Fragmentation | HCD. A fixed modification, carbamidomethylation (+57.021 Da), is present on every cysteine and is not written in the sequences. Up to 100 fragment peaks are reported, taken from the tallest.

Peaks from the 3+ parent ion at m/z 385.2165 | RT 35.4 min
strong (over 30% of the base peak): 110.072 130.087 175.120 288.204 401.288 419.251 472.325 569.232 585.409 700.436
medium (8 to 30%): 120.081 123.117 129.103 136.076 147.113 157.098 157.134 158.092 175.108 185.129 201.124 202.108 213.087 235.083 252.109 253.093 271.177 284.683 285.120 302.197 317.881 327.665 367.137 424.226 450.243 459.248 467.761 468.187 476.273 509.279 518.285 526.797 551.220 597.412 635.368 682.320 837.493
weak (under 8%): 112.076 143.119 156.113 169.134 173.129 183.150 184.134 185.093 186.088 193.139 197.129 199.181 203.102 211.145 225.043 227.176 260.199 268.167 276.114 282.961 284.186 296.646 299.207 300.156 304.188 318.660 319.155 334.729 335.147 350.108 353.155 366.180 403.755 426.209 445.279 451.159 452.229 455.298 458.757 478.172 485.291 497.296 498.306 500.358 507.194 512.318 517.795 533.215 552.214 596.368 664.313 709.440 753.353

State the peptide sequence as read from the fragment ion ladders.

Since the precursor at m/z 385.2165 has charge 3+, its neutral mass is 1152.628 Da.

y series, C-terminal residue first, counted from water plus a proton (19.018):
y1 175.120: +156.102 = R
y2 288.204: +113.084 = L/I
y3 401.288: +113.084 = L/I
y4 472.325: +71.037 = A
y5 585.409: +113.084 = L/I
y6 700.436: +115.027 = D
y7 837.493: +137.057 = H
End of the y ladder to MH+: 316.14 = a gap that could be C(+57.02) + R

Take a proton (1.007) as the start and read the b series from the N-terminus:
b2 203.102: +202.095 = a gap that could be A + M, or T + T
b? 569.232: +366.130 = a gap that this step does not resolve
b? 682.320: +113.088 = L/I
b? 753.353: +71.033 = A
Difference between MH+ less water and the last b ion: 382.27 = a gap that this step does not resolve

The complement of y 837.493 lies 114.05 from b 203.102: N

These singly charged ions give only part of the sequence: [202.095 Da]NHDLALLR. L = Leu or Ile.

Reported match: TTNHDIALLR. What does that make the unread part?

- TT: calculated 202.095, observed 202.095
The peptide's calculated mass is 1152.625 Da.

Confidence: 99%
Explained peaks: [(175.12, "y1"), (288.20, "y2"), (401.29, "y3"), (472.33, "y4"), (585.41, "y5"), (700.44, "y6"), (837.49, "y7"), (419.25, "y7^2+"), (476.27, "y8^2+"), (526.80, "y9^2+"), (203.10, "b2"), (569.23, "b5"), (285.12, "b5^2+"), (682.32, "b6"), (753.35, "b7"), (158.09, "y1-17"), (271.18, "y2-17"), (455.30, "y4-17"), (467.76, "y8-17^2+"), (517.80, "y9-18^2+"), (518.29, "y9-17^2+"), (185.09, "b2-18"), (551.22, "b5-18"), (276.11, "b5-18^2+"), (175.11, "a2"), (157.13, "int IA-28"), (185.13, "int IA"), (199.18, "int LL-28"), (227.18, "int LL"), (252.11, "int NH"), (253.09, "int HD"), (300.16, "int DIA"), (335.15, "int TNH-18"), (353.16, "int TNH"), (366.18, "int HDI"), (367.14, "int NHD"), (468.19, "int TNHD"), (110.07, "imm H")]